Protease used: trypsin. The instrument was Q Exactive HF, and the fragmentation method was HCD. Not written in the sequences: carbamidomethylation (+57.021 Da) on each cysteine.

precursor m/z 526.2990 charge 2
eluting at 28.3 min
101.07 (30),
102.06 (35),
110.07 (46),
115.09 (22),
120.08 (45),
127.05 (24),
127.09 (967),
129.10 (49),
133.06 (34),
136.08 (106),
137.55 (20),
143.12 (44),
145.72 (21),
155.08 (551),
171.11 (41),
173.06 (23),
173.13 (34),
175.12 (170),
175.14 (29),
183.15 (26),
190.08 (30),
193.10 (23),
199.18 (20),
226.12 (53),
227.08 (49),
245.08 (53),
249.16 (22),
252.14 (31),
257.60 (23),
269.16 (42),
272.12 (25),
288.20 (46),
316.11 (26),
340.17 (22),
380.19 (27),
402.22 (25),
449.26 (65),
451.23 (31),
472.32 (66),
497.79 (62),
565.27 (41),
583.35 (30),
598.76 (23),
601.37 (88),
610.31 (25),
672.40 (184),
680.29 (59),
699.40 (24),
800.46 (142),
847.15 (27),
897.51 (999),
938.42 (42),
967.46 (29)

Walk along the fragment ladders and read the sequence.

For precursor m/z 526.2990 and charge 2+: neutral mass 1050.583 Da.

With water plus a proton (19.018) as the starting point, the y ladder from the C-terminus reads:
y1 175.12: +156.10 = R
y2 288.20: +113.08 = L/I
y4 472.32: +184.12 = a gap, perhaps A + L/I
y5 601.37: +129.05 = E
y6 672.40: +71.03 = A
y7 800.46: +128.06 = Q
y8 897.51: +97.05 = P
Beyond the last y ion, up to the whole peptide (MH+): 154.08 = a gap, perhaps G + P

b series, read from the N-terminus, starting from a proton (1.007):
b2 155.08: +154.07 = a gap, perhaps G + P
b3 252.14: +97.06 = P
b4 380.19: +128.05 = Q
b5 451.23: +71.04 = A

Result: {154.07}PQAE{184.12}LR, incomplete where a mass is shown. I and L are not distinguished.

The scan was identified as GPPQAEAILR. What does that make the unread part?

The gap of 154.07 is GP, calculated 154.074.
The gap of 184.12 is AI, calculated 184.121.
Peptide mass: 1050.582 Da (calculated).

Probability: 99%
Assignments: 101.07 imm(Q), 102.06 imm(E), 127.09 a2, 155.08 b2, 175.12 y1, 226.12 internal PQ, 252.14 b3, 272.12 internal AEA, 288.20 y2, 380.19 b4, 449.26 y8²⁺, 451.23 b5, 472.32 y4, 497.79 y9²⁺, 583.35 y5-H2O, 601.37 y5, 672.40 y6, 800.46 y7, 897.51 y8